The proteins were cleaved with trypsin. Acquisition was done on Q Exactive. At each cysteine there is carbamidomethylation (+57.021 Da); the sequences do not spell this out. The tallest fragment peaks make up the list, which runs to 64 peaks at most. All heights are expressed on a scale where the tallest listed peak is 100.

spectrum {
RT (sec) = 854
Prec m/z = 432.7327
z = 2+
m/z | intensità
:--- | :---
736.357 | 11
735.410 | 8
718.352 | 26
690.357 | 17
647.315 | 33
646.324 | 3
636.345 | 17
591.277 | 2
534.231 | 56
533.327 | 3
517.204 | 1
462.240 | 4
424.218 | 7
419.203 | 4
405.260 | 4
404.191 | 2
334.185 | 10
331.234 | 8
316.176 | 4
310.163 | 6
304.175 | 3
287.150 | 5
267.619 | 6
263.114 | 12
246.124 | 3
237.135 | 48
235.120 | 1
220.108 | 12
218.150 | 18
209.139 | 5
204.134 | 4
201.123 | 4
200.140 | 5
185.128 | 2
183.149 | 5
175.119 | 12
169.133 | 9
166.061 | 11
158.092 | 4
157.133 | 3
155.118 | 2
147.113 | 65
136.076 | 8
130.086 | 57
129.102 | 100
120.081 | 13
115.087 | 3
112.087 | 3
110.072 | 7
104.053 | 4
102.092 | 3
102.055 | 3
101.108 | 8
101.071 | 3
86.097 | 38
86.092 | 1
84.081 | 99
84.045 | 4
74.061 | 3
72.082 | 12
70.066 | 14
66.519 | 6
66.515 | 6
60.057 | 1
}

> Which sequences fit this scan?
FRDDLAK 99%

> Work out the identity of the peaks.
imm. K-NH3 = 84.081 | imm. L/I = 86.097 | imm. K = 101.108 | imm. R-NH3 = 112.087 | imm. F = 120.081 | y1-H2O+ = 129.102 | y1-NH3+ = 130.086 | y1+ = 147.113 | int(LA-CO) = 157.133 | int(LA) = 185.128 | y2-H2O+ = 200.140 | y2-NH3+ = 201.123 | y2+ = 218.150 | b4++ = 267.619 | b2-NH3+ = 287.150 | b2+ = 304.175 | y3+ = 331.234 | b3+ = 419.203 | p-NH3++ = 424.218 | b4-NH3+ = 517.204 | b4+ = 534.231 | b5+ = 647.315 | a6+ = 690.357 | b6+ = 718.352

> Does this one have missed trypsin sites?
1 altogether: after R2.

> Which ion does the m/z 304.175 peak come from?
At m/z 304.175: b2+, corresponding to the first 2 residues (FR), charge 1+.

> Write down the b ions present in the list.
b2, b3, b4, b5 and b6.